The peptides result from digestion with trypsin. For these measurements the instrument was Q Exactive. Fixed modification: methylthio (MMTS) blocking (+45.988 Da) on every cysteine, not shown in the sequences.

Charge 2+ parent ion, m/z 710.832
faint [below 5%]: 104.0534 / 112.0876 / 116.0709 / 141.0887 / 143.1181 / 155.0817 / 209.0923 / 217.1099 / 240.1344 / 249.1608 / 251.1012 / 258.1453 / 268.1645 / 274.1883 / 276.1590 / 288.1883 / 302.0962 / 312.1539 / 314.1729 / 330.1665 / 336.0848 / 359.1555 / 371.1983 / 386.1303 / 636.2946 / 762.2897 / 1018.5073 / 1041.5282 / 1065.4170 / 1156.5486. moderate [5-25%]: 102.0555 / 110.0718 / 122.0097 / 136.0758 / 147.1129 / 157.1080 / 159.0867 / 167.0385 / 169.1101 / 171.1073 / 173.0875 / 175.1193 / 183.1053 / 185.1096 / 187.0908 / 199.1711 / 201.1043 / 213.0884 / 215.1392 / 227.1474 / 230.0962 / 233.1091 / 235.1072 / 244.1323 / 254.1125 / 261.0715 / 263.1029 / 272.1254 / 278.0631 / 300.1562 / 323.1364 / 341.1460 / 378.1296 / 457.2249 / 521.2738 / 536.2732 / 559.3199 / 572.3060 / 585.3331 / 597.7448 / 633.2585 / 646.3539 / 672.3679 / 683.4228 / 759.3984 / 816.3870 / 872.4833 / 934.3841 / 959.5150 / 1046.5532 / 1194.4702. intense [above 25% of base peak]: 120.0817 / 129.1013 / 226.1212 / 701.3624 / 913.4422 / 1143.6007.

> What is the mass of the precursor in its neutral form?
M = (m/z − 1.00728) × 2 = 1419.649 Da.

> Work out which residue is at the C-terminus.
Arginine, symbol R.

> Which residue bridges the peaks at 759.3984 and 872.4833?
A difference of 113.0849 is observed; it matches leucine or isoleucine (L/I), residue mass 113.0841.

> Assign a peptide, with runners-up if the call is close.
CQPSSLSSPALER
Conf.: firm

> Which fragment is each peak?
175.12 = y1, 585.33 = y5, 672.37 = y6, 759.40 = y7, 872.48 = y8, 959.52 = y9, 1046.55 = y10, 1143.60 = y11, 572.31 = y11^2, 278.06 = b2, 157.11 = y1-H2O, 371.20 = y7-H2O^2, 122.01 = a1, 102.06 = immonium E, 112.09 = immonium R-NH3

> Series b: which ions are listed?
b2.

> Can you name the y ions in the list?
y1, y5, y6, y7, y8, y9, y10 and y11.

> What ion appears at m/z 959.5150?
The peak at m/z 959.5150 is assigned to y9, which represents the last 9 residues (SLSSPALER), charge 1+.